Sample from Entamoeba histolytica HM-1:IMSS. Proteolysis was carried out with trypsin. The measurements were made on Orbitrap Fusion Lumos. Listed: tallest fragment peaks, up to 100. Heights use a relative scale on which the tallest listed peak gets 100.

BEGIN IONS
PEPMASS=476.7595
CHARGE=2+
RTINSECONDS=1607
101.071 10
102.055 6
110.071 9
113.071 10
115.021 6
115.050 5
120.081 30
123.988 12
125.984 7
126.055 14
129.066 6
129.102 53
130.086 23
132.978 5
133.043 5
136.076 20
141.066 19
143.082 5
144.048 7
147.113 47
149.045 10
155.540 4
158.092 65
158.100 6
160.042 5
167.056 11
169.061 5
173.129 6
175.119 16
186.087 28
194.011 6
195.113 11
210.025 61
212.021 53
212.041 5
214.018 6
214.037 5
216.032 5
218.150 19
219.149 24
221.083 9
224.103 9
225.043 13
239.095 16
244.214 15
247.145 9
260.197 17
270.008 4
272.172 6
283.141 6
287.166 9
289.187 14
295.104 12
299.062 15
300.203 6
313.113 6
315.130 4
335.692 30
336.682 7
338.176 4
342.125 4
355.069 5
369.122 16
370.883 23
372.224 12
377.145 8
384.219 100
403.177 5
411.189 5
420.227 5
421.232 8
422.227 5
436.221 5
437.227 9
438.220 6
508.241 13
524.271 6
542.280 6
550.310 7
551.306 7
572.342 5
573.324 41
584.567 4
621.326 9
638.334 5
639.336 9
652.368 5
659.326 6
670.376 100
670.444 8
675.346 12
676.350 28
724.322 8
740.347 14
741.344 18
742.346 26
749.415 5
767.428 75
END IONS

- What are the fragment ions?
  147.11 y1
260.20 y2
573.32 y5
287.17 y5 2+
670.38 y6
335.69 y6 2+
767.43 y7
384.22 y7 2+
186.09 b2
283.14 b3
129.10 y1-H2O
130.09 y1-NH3
652.37 y6-H2O
749.42 y7-H2O
169.06 b2-NH3
158.09 a2
411.19 PPSE internal
508.24 PPPSE internal
524.27 PPSEL internal
621.33 PPPSEL internal
102.06 imm. E

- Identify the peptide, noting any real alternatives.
  NAPPPSELK [secure, 99%]

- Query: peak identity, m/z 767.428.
  The signal at m/z 767.428 corresponds to y7, namely the last 7 residues (PPPSELK), charge 1+.

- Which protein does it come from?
  Arp2/3 complex 34 kDa subunit (EHI_091250, C4M782), residues 200 to 208.

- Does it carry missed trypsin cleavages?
  Count: 0.

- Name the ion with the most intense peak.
  m/z 384.219: y7 2+, the last 7 residues (PPPSELK), charge 2+.